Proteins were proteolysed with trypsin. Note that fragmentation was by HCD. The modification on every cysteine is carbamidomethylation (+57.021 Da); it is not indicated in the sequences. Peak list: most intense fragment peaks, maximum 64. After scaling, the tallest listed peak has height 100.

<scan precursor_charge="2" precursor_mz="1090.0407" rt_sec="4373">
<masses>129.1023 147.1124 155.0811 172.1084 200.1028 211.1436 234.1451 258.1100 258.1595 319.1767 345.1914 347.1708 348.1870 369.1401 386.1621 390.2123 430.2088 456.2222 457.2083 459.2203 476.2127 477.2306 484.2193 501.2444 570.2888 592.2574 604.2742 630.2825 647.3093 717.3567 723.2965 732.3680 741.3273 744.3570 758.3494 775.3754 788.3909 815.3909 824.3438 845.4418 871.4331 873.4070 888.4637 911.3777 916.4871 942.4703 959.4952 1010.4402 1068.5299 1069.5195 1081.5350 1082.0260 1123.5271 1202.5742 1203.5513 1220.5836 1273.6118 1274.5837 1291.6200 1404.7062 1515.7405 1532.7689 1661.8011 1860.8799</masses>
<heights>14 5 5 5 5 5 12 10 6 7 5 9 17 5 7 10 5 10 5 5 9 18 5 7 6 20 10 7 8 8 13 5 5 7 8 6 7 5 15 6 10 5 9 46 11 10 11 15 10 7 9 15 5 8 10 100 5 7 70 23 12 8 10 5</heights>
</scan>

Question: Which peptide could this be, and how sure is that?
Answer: (+43.01)-KFAQEQIAPLVSTMDENSK (confidence 99%)

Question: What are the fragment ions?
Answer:
m/z 147.1124: y1
m/z 234.1451: y2
m/z 348.1870: y3
m/z 477.2306: y4
m/z 592.2574: y5
m/z 723.2965: y6
m/z 824.3438: y7
m/z 911.3777: y8
m/z 1010.4402: y9
m/z 1123.5271: y10
m/z 1220.5836: y11
m/z 1291.6200: y12
m/z 1404.7062: y13
m/z 1532.7689: y14
m/z 1661.8011: y15
m/z 1860.8799: y17
m/z 172.1084: b1
m/z 319.1767: b2
m/z 390.2123: b3
m/z 647.3093: b5
m/z 775.3754: b6
m/z 888.4637: b7
m/z 959.4952: b8
m/z 129.1023: y1-H2O
m/z 459.2203: y4-H2O
m/z 1202.5742: y11-H2O
m/z 1203.5513: y11-NH3
m/z 1273.6118: y12-H2O
m/z 1274.5837: y12-NH3
m/z 1515.7405: y14-NH3
m/z 501.2444: b4-NH3
m/z 630.2825: b5-NH3
m/z 758.3494: b6-NH3
m/z 871.4331: b7-NH3
m/z 942.4703: b8-NH3
m/z 1081.5350: precursor-NH3 2+
m/z 200.1028: internal AQ
m/z 211.1436: internal PL
m/z 258.1100: internal QE
m/z 347.1708: internal FAQ
m/z 476.2127: internal FAQE

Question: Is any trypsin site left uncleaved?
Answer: Yes, 1: after K1.

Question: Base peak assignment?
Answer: The ion y11 accounts for m/z 1220.5836: the last 11 residues (PLVSTMDENSK), charge 1+.

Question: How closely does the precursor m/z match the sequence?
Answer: The calculated m/z is 1090.0386, so the error is +1.9 ppm.